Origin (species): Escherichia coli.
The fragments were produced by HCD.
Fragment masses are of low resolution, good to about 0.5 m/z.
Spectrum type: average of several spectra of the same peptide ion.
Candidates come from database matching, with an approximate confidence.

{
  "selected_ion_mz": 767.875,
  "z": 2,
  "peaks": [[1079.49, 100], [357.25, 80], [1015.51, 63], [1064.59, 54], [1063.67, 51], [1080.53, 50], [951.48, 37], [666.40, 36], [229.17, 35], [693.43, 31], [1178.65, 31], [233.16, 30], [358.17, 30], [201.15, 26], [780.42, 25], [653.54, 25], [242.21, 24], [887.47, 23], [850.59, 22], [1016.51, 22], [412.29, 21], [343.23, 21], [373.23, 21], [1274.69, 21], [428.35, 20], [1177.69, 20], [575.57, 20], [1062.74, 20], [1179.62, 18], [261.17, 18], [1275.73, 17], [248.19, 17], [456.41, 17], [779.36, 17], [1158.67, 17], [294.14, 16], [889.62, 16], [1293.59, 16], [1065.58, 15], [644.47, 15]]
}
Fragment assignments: y2 (294.14); y5 (666.40); y6 (779.36); y7 (850.59); y8 (951.48); y10 (1079.49); y11 (1178.65); y12 (1293.59); b3 (242.21); b4 (357.25); b5 (456.41); a5 (428.35); y10+i (1080.53); y11+i (1179.62)
ID: GALDVGATAINEEM(+15.99)K
Assignment confidence: high, 99%
Molecular formula: C63H107N17O25S | Share of listed intensity explained: 42% | Protein match: NADP-dependent malic enzyme (maeB, P76558) | Protein's organism: Escherichia coli